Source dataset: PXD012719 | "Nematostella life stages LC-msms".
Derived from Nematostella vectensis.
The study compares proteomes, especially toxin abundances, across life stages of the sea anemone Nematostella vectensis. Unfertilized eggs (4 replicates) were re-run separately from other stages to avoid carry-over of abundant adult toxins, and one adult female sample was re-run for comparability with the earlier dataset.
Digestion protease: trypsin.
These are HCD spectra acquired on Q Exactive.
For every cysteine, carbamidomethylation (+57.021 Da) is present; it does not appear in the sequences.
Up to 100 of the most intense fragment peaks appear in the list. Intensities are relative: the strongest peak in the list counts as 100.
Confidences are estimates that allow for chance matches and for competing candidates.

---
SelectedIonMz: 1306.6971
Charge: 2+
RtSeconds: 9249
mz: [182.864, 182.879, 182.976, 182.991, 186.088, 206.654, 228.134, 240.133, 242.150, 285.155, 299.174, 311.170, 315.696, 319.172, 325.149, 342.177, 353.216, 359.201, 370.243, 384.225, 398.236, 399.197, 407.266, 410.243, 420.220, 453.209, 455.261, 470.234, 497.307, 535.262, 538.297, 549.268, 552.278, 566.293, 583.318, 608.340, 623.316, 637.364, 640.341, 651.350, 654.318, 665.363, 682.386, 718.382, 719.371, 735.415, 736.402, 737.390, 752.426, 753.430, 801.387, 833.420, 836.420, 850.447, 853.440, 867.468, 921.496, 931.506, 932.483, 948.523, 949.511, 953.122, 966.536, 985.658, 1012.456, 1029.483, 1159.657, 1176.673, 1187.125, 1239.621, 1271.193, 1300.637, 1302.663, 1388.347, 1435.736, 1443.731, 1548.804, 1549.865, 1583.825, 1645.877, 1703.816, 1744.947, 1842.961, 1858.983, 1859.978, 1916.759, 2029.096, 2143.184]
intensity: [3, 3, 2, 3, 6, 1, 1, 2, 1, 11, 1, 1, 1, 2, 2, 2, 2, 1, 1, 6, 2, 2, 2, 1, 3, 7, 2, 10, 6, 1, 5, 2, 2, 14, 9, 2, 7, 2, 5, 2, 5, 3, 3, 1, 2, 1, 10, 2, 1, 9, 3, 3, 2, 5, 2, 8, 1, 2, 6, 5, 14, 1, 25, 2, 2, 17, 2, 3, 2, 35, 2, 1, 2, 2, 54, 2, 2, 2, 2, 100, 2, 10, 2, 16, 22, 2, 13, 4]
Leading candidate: ANVGQIGINVPIPVPLPMFSFTGSR at M+1 0.90
Mods: none | Monoisotopic mass: 2610.3992 Da | Protein's organism: Nematostella vectensis | Neutral mass: 2611.380 Da (M+1 peak)
Labelled peaks:
* 186.088 = b(2)
* 228.134 = internal-IN
* 242.150 = internal-QI
* 285.155 = b(3)
* 299.174 = internal-GQI
* 311.170 = internal-NVP
* 319.172 = y(3)
* 325.149 = b(4)-NH3
* 342.177 = b(4)
* 384.225 = internal-GINV
* 399.197 = internal-NVGQ
* 407.266 = internal-VPIP
* 420.220 = y(4)
* 453.209 = b(5)-NH3
* 470.234 = b(5)
* 566.293 = b(6)-NH3
* 583.318 = b(6)
* 623.316 = b(7)-NH3
* 640.341 = b(7)
* 654.318 = y(6)
* 735.415 = b(8)-H2O
* 736.402 = b(8)-NH3
* 753.430 = b(8)
* 801.387 = y(7)
* 850.447 = b(9)-NH3
* 867.468 = b(9)
* 948.523 = b(10)-H2O
* 949.511 = b(10)-NH3
* 966.536 = b(10)
* 1012.456 = y(9)-NH3
* 1029.483 = y(9)
* 1159.657 = b(12)-NH3
* 1176.673 = b(12)
* 1239.621 = y(11)
* 1435.736 = y(13)
* 1645.877 = y(15)
* 1744.947 = y(16)
* 1858.983 = y(17)
* 1859.978 = y(17) 13C
* 2029.096 = y(19)